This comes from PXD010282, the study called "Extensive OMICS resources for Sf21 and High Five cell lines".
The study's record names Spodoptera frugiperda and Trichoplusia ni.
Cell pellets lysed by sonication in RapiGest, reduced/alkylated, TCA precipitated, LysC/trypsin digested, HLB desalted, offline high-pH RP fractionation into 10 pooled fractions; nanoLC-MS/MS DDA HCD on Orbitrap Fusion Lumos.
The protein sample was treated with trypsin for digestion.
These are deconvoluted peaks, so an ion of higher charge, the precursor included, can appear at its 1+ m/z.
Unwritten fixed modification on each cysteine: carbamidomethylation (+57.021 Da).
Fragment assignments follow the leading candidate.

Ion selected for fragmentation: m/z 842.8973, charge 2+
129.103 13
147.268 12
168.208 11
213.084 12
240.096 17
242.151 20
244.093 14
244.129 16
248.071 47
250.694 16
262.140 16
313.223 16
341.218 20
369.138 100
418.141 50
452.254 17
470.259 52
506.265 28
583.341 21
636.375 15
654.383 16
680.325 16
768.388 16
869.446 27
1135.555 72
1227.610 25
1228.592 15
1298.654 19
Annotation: y2+ (262.140), y4+ (506.265), y6+ (768.388), y7+ (869.446), y10+ (1227.610), y11+ (1298.654), y1-H2O+ (129.103), y2-H2O+ (244.129), b3-H2O+ (369.138)
Peptide: EEQAATWTYVMLDK
Est. probability: 0.90
Modified residues: none | Intensity explained: 36% | Bonds covered: 6 of 13 | Neutral mass: 1683.780 Da